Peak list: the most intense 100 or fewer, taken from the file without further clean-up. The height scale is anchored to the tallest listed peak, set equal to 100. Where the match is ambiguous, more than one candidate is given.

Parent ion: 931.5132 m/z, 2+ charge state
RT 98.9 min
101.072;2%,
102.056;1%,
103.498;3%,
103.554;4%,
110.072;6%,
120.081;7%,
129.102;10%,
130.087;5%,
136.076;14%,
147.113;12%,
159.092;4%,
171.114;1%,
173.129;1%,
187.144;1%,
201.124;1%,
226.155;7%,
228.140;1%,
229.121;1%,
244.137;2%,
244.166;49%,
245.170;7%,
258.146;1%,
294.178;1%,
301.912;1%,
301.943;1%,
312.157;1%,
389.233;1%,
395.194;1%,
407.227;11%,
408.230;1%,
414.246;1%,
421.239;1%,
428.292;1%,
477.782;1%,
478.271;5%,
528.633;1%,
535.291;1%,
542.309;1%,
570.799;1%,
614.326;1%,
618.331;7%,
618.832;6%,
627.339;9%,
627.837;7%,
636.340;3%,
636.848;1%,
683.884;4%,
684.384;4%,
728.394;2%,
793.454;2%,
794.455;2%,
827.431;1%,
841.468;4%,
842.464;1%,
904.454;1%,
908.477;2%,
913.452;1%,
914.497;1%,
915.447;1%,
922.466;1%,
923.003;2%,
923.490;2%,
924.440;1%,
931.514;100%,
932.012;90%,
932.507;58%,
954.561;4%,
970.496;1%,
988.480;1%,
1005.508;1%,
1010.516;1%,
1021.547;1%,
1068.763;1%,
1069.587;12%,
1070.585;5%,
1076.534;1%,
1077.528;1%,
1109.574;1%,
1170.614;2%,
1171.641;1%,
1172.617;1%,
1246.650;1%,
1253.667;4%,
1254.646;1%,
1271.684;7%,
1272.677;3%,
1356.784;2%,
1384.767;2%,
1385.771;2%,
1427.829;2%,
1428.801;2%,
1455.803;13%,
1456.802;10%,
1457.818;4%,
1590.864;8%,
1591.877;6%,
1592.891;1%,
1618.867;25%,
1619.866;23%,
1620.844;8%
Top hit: SRGLQWIIDTTIAYPK (0.99)
Theoretical neutral mass: 1861.0098 Da
Share of listed intensity explained: 86%
Cleavages seen: 13 of 15
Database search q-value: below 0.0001
Protein match: Acyl-CoA:lysophosphatidylglycerol acyltransferase 1 (Lpgat1, Q91YX5)
Residues: 246-261
Taxon: Mus musculus
Neutral mass: 1861.012 Da
Residues the ladder does not order: S1-R2, G3-L4
Interpreted peaks: 101.072 = Imm-Q | 129.102 = y1-H2O | 130.087 = y1-NH3 | 136.076 = Imm-Y | 147.113 = y1 | 159.092 = Imm-W | 171.114 = internal-GL | 201.124 = internal-ID-CO | 226.155 = y2-H2O | 229.121 = internal-ID | 244.137 = b2 | 244.166 = y2 | 245.170 = y2+i | 407.227 = y3 | 408.230 = y3+i | 414.246 = b4 | 477.782 = b8(2+) | 478.271 = y4 | 535.291 = b9(2+) | 542.309 = b5 | 627.339 = b11-H2O(2+) | 627.837 = b11-H2O(2+)+i | 636.340 = b11(2+) | 683.884 = b12-H2O(2+) | 684.384 = b12-H2O(2+)+i | 728.394 = b6 | 793.454 = y7 | 794.455 = y7+i | 841.468 = b7 | 842.464 = b7+i | 908.477 = y8 | 923.003 = precursor-NH3(2+) | 931.514 = precursor(2+) | 932.012 = precursor(2+)+i | 932.507 = precursor(2+)+2i | 954.561 = b8 | 1021.547 = y9 | 1069.587 = b9 | 1070.585 = b9+i | 1170.614 = b10 | 1253.667 = b11-H2O | 1254.646 = b11-NH3 | 1271.684 = b11 | 1272.677 = b11+i | 1384.767 = b12 | 1385.771 = b12+i | 1455.803 = b13 | 1456.802 = b13+i | 1590.864 = a14 | 1591.877 = a14+i | 1592.891 = a14+2i | 1618.867 = b14 | 1619.866 = b14+i

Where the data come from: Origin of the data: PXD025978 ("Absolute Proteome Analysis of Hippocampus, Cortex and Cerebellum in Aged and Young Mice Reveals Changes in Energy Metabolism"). Species sampled: Mus musculus. Recorded for this sample: strain: C57BL/10J; extract: SDS lysate, MED FASP LysC and trypsin digest. Enzyme: trypsin. Acquisition details: instrument Q Exactive HF, fragmentation HCD.